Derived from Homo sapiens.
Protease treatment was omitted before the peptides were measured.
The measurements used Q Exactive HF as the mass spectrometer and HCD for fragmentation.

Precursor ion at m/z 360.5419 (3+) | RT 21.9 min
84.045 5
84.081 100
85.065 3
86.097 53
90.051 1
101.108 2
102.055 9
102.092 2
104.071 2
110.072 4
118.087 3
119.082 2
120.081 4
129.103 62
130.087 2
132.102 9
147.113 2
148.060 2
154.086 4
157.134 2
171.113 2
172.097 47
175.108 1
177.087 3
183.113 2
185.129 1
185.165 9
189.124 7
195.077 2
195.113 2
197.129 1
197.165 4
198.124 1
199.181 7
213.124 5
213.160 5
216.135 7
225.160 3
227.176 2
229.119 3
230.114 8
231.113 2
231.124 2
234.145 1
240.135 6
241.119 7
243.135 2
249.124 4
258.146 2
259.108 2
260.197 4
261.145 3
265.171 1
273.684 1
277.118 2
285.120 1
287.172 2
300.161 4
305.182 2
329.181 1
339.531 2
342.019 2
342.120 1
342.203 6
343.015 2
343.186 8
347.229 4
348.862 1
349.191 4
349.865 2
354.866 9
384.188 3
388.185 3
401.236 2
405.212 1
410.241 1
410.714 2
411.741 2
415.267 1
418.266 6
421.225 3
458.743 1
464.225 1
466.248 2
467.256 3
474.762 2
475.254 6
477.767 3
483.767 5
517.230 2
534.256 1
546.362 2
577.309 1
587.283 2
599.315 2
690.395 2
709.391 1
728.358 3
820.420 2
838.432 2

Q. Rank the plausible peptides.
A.
* KEFEKASKI (very strong, 99%)

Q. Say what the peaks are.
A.
  84.08 imm. K-NH3
  86.10 imm. L/I
  102.06 imm. E
  132.10 y1
  354.87 parent-NH3+++
  241.12 b2-NH3
  240.14 b2-H2O
  418.27 y4
  84.05 imm. E-H2O
  120.08 imm. F
  260.20 y2
  347.23 y3
  388.19 b3-NH3
  467.26 y8-H2O++
  466.25 b8-NH3++
  101.11 a1
  474.76 b8++
  287.17 int. KAS
  401.24 y4-NH3
  517.23 b4-NH3
  258.15 b2
  546.36 y5
  411.74 y7++
  410.71 b7++
  820.42 b7
  405.21 b3
  415.27 int. KASK
  265.17 y5-NH3++
  329.18 int. EKA
  534.26 b4
  273.68 y5++

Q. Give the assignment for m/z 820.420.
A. The signal at m/z 820.420 corresponds to b7, namely the first 7 residues (KEFEKAS), charge 1+.

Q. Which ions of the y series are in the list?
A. y1, y2, y3, y4, y5 and y7.

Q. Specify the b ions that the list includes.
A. b2, b3, b4, b7 and b8.

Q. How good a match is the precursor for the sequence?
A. Calc. m/z 360.5414, error +1.5 ppm.